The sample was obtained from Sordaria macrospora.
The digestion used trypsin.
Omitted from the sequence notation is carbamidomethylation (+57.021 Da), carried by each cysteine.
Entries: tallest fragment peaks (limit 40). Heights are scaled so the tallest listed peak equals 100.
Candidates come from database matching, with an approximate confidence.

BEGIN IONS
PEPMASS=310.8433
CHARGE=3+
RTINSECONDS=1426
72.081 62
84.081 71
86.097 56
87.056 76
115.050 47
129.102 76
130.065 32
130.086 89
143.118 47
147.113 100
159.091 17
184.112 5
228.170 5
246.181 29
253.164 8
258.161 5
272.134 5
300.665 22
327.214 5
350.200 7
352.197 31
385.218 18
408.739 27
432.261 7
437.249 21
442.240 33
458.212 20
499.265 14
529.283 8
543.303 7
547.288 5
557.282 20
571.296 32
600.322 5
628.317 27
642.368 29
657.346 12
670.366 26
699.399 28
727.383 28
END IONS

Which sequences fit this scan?
GGLRDWVK 0.99

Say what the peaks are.
147.113	y1
246.181	y2
432.261	y3
547.288	y4
352.197	y5++
408.739	y6++
437.249	y7++
115.050	b2
499.265	b5
129.102	y1-H2O
130.086	y1-NH3
228.170	y2-H2O
529.283	y4-H2O
87.056	a2
272.134	internal-RD
327.214	internal-GLR
385.218	internal-LRD
442.240	internal-GLRD
458.212	internal-RDW
557.282	internal-RDWV
571.296	internal-LRDW
72.081	Imm-V
84.081	Imm-K-NH3
86.097	Imm-L/I
159.091	Imm-W

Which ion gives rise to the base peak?
Peak at m/z 147.113, assigned y1: the last residue (K), charge 1+.